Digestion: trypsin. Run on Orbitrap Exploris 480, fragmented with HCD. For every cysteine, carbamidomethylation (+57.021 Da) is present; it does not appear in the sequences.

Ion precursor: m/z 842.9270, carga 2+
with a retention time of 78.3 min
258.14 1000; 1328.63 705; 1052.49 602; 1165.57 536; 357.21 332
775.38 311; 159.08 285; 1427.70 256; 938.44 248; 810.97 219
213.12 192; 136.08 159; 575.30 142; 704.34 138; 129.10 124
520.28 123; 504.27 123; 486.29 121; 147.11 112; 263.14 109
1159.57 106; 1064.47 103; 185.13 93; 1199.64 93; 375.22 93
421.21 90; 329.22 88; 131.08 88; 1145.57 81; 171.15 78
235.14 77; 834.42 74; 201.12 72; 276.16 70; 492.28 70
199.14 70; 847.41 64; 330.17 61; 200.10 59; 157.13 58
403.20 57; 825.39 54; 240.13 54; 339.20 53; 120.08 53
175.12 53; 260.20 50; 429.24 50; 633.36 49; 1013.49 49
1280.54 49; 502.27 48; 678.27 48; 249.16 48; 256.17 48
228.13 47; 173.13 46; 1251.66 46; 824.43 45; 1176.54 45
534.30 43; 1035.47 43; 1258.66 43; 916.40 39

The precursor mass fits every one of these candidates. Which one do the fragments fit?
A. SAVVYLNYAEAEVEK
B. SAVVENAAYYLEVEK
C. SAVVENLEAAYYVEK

Best fit: A

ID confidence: 0.99
Fragment assignments: y(1) at 147.11; y(2) at 276.16; y(3) at 375.22; y(5) at 575.30; y(6) at 704.34; y(7) at 775.38; y(8) at 938.44; y(9) at 1052.49; y(10) at 1165.57; y(11) at 1328.63; y(12) at 1427.70; b(2) at 159.08; b(3) at 258.14; b(4) at 357.21; b(5) at 520.28; b(6) at 633.36; y(1)-H2O at 129.10; y(9)-NH3 at 1035.47; b(3)-H2O at 240.13; b(4)-H2O at 339.20; b(5)-H2O at 502.27; a(2) at 131.08; a(4) at 329.22; a(5) at 492.28; parent-NH3²⁺ at 834.42; internal-VV-CO at 171.15; internal-VV at 199.14; internal-LN at 228.13; internal-VY-CO at 235.14; internal-VY at 263.14; imm Y at 136.08